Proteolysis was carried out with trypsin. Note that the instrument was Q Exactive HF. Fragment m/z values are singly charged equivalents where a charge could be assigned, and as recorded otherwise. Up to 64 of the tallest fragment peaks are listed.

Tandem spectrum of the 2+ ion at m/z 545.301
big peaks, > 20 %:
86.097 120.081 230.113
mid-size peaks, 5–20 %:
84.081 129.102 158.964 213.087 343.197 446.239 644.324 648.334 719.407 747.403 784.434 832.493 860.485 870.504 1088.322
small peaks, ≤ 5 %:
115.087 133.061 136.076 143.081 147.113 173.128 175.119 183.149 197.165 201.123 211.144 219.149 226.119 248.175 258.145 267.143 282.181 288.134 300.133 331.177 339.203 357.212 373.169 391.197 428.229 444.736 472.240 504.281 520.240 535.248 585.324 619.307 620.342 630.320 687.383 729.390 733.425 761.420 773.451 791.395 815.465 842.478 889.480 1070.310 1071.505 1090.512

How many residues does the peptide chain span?
10 residues long.

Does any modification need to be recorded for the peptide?
No, nothing to report.

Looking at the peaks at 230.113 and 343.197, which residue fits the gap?
It works out to 113.084, which fits leucine or isoleucine (L/I) (residue mass 113.084).

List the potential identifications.
KFDSGLVLPN (confidence 99%)

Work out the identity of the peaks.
[(84.081, "immonium K-NH3"), (86.097, "immonium L/I"), (120.081, "immonium F"), (133.061, "y1"), (183.149, "internal LP-CO"), (211.144, "internal LP"), (213.087, "y2-NH3"), (230.113, "y2"), (248.175, "a2"), (258.145, "internal SGL"), (343.197, "y3"), (357.212, "internal SGLV"), (373.169, "internal DSGL"), (391.197, "b3"), (535.248, "b5"), (620.342, "a6"), (630.320, "b6-H2O"), (648.334, "b6"), (719.407, "a7"), (729.390, "b7-H2O"), (747.403, "b7"), (832.493, "a8"), (842.478, "b8-H2O"), (860.485, "b8")]

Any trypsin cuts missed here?
The count is 1, after K1.

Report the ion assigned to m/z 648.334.
The identity of the m/z 648.334 peak is b6: the first 6 residues (KFDSGL), charge 1+.

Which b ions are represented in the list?
b3, b5, b6, b7 and b8.

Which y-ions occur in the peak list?
y1, y2 and y3.